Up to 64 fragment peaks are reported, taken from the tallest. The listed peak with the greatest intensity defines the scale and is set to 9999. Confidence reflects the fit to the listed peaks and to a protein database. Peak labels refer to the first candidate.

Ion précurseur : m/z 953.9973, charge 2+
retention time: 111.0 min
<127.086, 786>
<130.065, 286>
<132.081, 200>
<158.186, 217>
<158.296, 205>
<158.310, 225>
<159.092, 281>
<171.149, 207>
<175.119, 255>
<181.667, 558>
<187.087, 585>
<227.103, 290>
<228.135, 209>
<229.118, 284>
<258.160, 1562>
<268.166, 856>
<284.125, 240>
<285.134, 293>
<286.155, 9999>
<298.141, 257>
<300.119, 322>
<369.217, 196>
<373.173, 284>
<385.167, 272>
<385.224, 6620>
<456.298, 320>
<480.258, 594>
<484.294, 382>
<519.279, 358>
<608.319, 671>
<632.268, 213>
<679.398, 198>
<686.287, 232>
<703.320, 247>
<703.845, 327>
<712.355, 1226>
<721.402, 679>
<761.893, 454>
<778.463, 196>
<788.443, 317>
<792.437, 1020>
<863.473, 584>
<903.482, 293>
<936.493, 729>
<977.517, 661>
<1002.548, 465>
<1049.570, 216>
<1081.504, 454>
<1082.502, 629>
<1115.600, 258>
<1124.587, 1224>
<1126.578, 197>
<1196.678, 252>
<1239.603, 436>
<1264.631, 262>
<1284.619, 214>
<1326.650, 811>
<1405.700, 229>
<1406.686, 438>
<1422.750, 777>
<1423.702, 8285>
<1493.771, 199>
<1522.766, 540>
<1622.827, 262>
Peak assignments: y1 +R (175.119); y4 +GFT (480.258); y5 +Q (608.319); y6 +L (721.402); y7 +A (792.437); y8 +A (863.473); y9 +N (977.517); y10 +F (1124.587); y11 +D (1239.603); y12 +S (1326.650); y13 +P (1423.702); y13++ (712.355); y14 +V (1522.766); y14++ (761.893); b2 +VW (286.155); b3 +V (385.224); b4 +V (484.294); y13-H2O (1405.700); y13-NH3 (1406.686); y13-NH3++ (703.845); a2 (258.160); a4 (456.298); PSD internal (300.119); PSDFNA internal (632.268); imm. W (159.092)
Putative IDs:
1. VWVVPSDFNAALQGFTR - almost certain
Formula: C89H131N23O24
Precursor mass error: +3.3 ppm
Bond coverage: 13 of 16
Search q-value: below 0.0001
From protein: Uncharacterized protein Rv1488 (Rv1488, P9WPR9)
Location: 293-309
Species: Mycobacterium tuberculosis
Measured neutral mass: 1905.980 Da
Residues whose order the peaks leave open: V1-W2, G14-T16

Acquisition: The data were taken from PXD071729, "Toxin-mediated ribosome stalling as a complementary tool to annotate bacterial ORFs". Organism of origin: Mycobacterium tuberculosis H37Rv. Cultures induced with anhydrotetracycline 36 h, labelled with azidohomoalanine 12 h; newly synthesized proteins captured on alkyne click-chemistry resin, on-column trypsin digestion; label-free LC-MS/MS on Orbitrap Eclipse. Cleaved with trypsin. Spectra were acquired on Orbitrap Eclipse.